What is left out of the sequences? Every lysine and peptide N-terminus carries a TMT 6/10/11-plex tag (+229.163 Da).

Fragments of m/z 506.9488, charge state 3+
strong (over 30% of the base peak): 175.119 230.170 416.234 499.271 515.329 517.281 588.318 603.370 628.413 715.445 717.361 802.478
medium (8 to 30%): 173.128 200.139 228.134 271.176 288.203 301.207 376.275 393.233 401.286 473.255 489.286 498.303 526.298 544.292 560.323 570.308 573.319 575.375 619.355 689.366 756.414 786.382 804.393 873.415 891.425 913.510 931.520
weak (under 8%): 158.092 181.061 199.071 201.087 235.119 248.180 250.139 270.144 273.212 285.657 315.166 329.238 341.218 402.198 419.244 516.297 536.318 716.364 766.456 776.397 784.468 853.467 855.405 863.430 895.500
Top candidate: ADTAESSLNIIR [0.99]
Molecular formula: C61[13C]4H112N17[15N]O23; Monoisotopic mass: 1517.8252 Da; Cleavages seen: 11 of 11
Identified fragments: y1 (175.119) | y2 (288.203) | y3 (401.286) | y4 (515.329) | y5 (628.413) | y6 (715.445) | y7 (802.478) | y8 (931.520) | b1 (301.207) | b2 (416.234) | b3 (517.281) | b4 (588.318) | b5 (717.361) | b6 (804.393) | b7 (891.425) | y1-NH3 (158.092) | y2-NH3 (271.176) | y4-NH3 (498.303) | y7-H2O (784.468) | y7-NH3²⁺ (393.233) | y8-H2O (913.510) | b3-H2O (499.271) | b4-H2O (570.308) | b6-H2O (786.382) | b7-H2O (873.415) | a1 (273.212) | a3 (489.286) | a4 (560.323) | a5 (689.366) | a6 (776.397) | a7 (863.430) | internal-LN-CO (200.139) | internal-AE (201.087) | internal-LN (228.134) | internal-SLN (315.166) | internal-LNI (341.218) | internal-SSLN (402.198) | cleaved tag (230.170)

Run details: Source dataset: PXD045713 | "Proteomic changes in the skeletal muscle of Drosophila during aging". Sample: Drosophila melanogaster. Peptides were generated by digestion with trypsin. How were the spectra acquired? On Orbitrap Fusion, using HCD.